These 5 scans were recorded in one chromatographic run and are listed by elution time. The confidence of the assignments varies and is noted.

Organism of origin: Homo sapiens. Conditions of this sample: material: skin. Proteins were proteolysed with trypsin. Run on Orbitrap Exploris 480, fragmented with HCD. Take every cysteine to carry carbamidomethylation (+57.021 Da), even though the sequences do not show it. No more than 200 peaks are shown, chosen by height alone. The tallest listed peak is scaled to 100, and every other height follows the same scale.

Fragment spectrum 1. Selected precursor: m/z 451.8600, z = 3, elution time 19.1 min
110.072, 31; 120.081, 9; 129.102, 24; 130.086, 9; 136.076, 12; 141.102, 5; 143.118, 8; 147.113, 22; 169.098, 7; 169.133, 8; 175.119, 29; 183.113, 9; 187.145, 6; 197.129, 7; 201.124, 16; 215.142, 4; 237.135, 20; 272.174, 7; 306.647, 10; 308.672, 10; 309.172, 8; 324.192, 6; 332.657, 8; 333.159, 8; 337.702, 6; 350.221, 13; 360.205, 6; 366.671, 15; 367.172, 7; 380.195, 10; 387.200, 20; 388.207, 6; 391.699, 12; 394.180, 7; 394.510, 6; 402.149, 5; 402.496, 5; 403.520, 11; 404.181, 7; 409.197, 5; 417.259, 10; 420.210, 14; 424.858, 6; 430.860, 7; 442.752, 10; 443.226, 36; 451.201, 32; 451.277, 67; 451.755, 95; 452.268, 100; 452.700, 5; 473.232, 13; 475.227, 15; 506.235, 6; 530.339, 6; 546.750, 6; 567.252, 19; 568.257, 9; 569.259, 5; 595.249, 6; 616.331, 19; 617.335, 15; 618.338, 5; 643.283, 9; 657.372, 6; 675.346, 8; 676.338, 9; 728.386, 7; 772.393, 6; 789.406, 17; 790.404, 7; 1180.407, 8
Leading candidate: M(+15.99)NM(+15.99)YGLHDGQR
Posterior probability: 0.99
Explained intensity: 13%
Protein match: Tenascin-X (TNXB, P22105)
Species: Homo sapiens
Ion assignments:
m/z 110.072: imm. H
m/z 136.076: imm. Y
m/z 175.119: y(1)
m/z 306.647: y(5)++
m/z 391.699: y(7)++
m/z 473.232: y(8)++
m/z 475.227: y(4)
m/z 546.750: y(9)++

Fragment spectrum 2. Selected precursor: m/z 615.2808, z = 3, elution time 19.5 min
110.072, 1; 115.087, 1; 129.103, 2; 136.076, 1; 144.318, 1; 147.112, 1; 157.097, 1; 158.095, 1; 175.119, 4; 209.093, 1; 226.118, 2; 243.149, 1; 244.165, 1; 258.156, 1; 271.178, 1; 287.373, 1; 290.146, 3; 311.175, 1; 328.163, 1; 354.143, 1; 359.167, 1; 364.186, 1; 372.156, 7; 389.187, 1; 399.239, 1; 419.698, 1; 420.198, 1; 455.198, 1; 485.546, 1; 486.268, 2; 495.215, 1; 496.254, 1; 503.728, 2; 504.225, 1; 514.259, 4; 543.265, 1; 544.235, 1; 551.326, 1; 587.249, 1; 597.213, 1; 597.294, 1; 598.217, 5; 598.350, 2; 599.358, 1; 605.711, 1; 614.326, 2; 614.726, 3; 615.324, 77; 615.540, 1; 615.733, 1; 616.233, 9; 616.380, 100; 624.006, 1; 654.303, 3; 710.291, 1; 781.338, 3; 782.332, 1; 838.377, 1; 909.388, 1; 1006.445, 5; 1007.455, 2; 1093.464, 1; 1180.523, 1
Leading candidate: IQHM(+15.99)QPSPQACNSAMK
Posterior probability: 0.90
Explained intensity: 10%
Protein match: Ribonuclease 7 (RNASE7, Q9H1E1)
Species: Homo sapiens
Ion assignments:
m/z 110.072: imm. H
m/z 129.103: y(1)-H2O
m/z 147.112: y(1)
m/z 419.698: b(7)++
m/z 420.198: b(7)++ M+1
m/z 455.198: y(8)++
m/z 495.215: y(9)-NH3++
m/z 503.728: y(9)++
m/z 504.225: y(9)++ M+1
m/z 587.249: y(11)-NH3++
m/z 654.303: b(5)
m/z 710.291: y(6)
m/z 781.338: y(7)
m/z 838.377: b(7)
m/z 909.388: y(8)
m/z 1006.445: y(9)
m/z 1007.455: y(9) M+1
m/z 1093.464: y(10)

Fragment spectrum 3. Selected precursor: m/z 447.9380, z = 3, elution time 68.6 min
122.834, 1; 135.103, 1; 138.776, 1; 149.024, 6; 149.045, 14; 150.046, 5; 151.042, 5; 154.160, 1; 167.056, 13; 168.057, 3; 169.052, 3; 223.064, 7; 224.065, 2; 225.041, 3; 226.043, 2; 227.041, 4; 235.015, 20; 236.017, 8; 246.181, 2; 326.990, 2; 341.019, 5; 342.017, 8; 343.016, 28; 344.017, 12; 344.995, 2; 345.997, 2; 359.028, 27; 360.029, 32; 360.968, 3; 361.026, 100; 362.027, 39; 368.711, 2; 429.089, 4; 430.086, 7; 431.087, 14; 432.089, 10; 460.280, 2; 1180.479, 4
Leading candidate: LVEGLSALVVDVK
Posterior probability: 0.60
Ion assignments:
m/z 246.181: y(2)
m/z 460.280: y(4)

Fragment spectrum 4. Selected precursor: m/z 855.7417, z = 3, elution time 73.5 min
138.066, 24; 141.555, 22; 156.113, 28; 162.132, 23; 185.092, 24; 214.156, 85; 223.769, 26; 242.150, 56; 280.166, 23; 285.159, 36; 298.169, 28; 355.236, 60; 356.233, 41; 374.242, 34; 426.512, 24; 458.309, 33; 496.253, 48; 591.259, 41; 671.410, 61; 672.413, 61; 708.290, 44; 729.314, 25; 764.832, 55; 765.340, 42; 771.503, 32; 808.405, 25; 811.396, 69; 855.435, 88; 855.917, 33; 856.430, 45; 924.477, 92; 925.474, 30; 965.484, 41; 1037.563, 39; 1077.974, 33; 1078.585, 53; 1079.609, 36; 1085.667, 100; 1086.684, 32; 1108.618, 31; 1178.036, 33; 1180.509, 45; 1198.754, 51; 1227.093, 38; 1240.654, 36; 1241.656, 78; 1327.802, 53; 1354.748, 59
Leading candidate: LPSISCPHECFEAILSLDTGYR
Posterior probability: 0.90
Explained intensity: 25%
Protein match: Ly6/PLAUR domain-containing protein 5 (LYPD5, Q6UWN5)
Species: Homo sapiens
Ion assignments:
m/z 280.166: b(3)-H2O
m/z 496.253: y(4)
m/z 591.259: b(10)++
m/z 729.314: b(12)++
m/z 764.832: b(13)++
m/z 765.340: b(13)++ M+1
m/z 811.396: y(7)
m/z 924.477: y(8)
m/z 925.474: y(8) M+1
m/z 1037.563: y(9)
m/z 1077.974: y(18)++
m/z 1178.036: y(20)++
Probable co-eluting peptide: QILLYSATFPLSVQK (2+, m/z 854.49): b(2) 242.150, b(3) 355.236, y(3) 374.242, y(6) 671.410, y(11) 1240.654

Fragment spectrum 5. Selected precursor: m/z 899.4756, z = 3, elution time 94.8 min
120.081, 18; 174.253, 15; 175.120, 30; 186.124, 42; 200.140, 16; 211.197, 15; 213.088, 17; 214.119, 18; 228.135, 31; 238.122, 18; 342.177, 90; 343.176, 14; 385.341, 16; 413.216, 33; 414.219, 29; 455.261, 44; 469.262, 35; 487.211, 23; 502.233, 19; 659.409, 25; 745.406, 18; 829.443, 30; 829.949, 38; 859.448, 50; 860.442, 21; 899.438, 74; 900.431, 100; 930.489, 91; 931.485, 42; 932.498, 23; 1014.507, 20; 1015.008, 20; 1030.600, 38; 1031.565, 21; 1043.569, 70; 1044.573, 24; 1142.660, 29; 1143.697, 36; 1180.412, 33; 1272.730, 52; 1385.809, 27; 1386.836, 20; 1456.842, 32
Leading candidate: INNLIENIDPGTVM(+15.99)LLANYIFFR
Posterior probability: 0.90
Explained intensity: 46%
Protein match: Serpin A12 (SERPINA12, Q8IW75)
Species: Homo sapiens
Ion assignments:
m/z 120.081: imm. F
m/z 175.120: y(1)
m/z 200.140: a(2)
m/z 213.088: internal DP
m/z 228.135: b(2)
m/z 342.177: b(3)
m/z 343.176: b(3) M+1
m/z 455.261: b(4)
m/z 469.262: y(3)
m/z 502.233: internal PGTVM(+15.99)
m/z 745.406: y(5)
m/z 829.443: y(14)++
m/z 829.949: y(14)++ M+1
m/z 859.448: y(6)
m/z 930.489: y(7)
m/z 931.485: y(7) M+1
m/z 1043.569: y(8)
m/z 1044.573: y(8) M+1